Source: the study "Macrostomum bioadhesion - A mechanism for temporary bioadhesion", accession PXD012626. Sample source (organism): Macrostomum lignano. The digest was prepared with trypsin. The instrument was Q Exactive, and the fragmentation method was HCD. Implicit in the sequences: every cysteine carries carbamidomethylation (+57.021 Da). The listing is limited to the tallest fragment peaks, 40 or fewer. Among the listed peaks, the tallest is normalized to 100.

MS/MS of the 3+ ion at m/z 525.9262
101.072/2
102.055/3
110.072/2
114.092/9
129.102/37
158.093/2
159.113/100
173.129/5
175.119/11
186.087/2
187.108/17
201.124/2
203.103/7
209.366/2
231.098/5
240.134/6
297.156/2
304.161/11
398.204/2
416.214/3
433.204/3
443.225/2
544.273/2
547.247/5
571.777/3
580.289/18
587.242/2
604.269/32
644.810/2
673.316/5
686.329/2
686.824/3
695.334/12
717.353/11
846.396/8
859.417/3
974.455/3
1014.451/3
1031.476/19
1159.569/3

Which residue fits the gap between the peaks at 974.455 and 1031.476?
The spacing of 57.021 matches glycine (G), whose residue mass is 57.021.

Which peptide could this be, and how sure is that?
{"SVTEKGQELGNEER": "99%"}

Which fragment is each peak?
* 101.072 = immonium Q
* 102.055 = immonium E
* 158.093 = y1-NH3
* 159.113 = a2
* 173.129 = int(VT-CO)
* 175.119 = y1
* 186.087 = int(GQ)
* 187.108 = b2
* 201.124 = int(VT)
* 203.103 = int(TE-CO)
* 231.098 = int(TE)
* 304.161 = y2
* 416.214 = int(TEKG)
* 433.204 = y3
* 443.225 = int(EKGQ)
* 547.247 = y4
* 571.777 = y10-NH3^2
* 580.289 = y10^2
* 587.242 = y5-NH3
* 604.269 = y5
* 644.810 = y11^2
* 686.329 = y12-H2O^2
* 686.824 = y12-NH3^2
* 695.334 = y12^2
* 717.353 = y6
* 846.396 = y7
* 859.417 = b8
* 974.455 = y8
* 1014.451 = y9-NH3
* 1031.476 = y9
* 1159.569 = y10

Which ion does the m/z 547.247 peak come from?
m/z 547.247 corresponds to y4, i.e. the last 4 residues (NEER), charge 1+.